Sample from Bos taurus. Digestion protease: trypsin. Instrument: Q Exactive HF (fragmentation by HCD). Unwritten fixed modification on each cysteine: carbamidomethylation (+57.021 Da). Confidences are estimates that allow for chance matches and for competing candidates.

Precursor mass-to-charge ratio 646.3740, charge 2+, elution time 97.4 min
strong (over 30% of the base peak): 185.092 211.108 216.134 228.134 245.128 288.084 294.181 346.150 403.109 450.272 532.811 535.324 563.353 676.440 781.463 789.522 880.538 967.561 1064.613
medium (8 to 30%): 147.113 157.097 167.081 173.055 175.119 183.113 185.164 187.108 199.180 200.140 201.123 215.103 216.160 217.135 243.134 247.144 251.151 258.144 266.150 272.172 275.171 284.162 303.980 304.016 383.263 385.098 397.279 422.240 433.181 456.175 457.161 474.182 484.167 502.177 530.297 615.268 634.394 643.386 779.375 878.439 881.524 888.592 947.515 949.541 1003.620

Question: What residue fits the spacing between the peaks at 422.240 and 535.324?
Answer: gap=113.084; residue=leucine or isoleucine (L/I); residue mass=113.084

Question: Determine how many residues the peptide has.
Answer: Peptide length = 11 residues.

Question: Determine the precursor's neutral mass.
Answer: 1290.733 Da, calculated as (m/z − 1.00728) × 2.

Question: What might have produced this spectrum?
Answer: LNPSVFVIFQK (prob. 99%)

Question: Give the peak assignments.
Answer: y9 at 1064.613 | y6 at 781.463 | y9^2 at 532.811 | b2 at 228.134 | b2-NH3 at 211.108 | y8 at 967.561 | y4 at 535.324 | y1 at 147.113 | y3 at 422.240 | internal-PSVFV at 530.297 | y5 at 634.394 | internal-PSV-H2O at 266.150 | a2 at 200.140 | internal-PSV at 284.162 | internal-PSVFVI at 643.386 | y2 at 275.171 | y2-NH3 at 258.144
Looks chimeric with: DGDDVIIIGVFK (2+, m/z 645.85): b2 at 173.055 | b3 at 288.084 | y2 at 294.181 | b4 at 403.109 | y4 at 450.272 | b5 at 502.177 | y5 at 563.353 | y6 at 676.440 | y7 at 789.522 | y8 at 888.592 | y9 at 1003.620